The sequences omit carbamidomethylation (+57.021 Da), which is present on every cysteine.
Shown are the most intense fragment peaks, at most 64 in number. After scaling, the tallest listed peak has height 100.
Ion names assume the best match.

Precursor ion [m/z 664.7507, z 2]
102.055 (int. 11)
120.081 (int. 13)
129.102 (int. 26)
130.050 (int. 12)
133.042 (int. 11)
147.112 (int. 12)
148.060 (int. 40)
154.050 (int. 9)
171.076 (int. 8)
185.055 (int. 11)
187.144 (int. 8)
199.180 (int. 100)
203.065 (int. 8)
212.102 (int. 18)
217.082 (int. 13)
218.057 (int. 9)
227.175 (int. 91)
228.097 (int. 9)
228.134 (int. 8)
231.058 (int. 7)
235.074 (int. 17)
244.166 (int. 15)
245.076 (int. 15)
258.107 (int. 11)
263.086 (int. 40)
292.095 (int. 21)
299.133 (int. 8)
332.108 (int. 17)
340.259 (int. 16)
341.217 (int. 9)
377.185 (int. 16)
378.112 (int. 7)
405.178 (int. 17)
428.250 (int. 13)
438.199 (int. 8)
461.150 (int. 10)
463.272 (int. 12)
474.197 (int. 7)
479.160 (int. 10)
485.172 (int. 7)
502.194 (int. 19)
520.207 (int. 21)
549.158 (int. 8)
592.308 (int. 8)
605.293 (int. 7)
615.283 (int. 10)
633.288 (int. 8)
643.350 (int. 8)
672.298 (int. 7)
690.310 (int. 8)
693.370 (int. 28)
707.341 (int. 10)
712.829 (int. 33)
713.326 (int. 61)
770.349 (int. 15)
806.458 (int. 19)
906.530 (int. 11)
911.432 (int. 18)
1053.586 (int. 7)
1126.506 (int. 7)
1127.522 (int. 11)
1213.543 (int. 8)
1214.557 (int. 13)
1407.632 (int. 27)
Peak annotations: 148.060 -> y1 +E; 263.086 -> y2 +D; 378.112 -> y3 +D; 479.160 -> y4 +T; 235.074 -> b2 +SM(ox); 292.095 -> b3 +G; 405.178 -> b4 +L; 520.207 -> b5 +D; 633.288 -> b6 +L; 690.310 -> b7 +G; 130.050 -> y1-H2O; 245.076 -> y2-H2O; 461.150 -> y4-H2O; 171.076 -> b2-CH4SO; 228.097 -> b3-CH4SO; 502.194 -> b5-H2O; 615.283 -> b6-H2O; 672.298 -> b7-H2O; 377.185 -> a4; 605.293 -> a6; 332.108 -> internal TDD; 102.055 -> imm E; 133.042 -> imm C(cam)
Matches:
1) SM(ox)GLDLGCTDDE, secure, 99%
Modified residues: oxidation on M2; Chemical formula: C50H81N13O25S2; Calculated monoisotopic mass: 1327.4908 Da; Matched intensity: 32%; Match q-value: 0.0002; Taxon: Sordaria macrospora; Measured neutral mass: 1327.487 Da
Looks chimeric with: ILILNPNSSQSMTEGMKK, 3+, precursor 664.35. Ions: 147.112 -> y1; 227.175 -> b2; 340.259 -> b3; 592.308 -> y5; 911.432 -> y8; 1213.543 -> y11

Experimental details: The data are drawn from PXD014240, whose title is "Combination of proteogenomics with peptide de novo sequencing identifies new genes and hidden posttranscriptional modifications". The sample was sourced from Sordaria macrospora. The sample: strain: R19027 (wild type); genotype: wild type; genome: PRJNA391581; material: mycelium; time: 7 days; medium: BMM liquid medium; method: trypsin digestion, pH 8. Protease used: trypsin.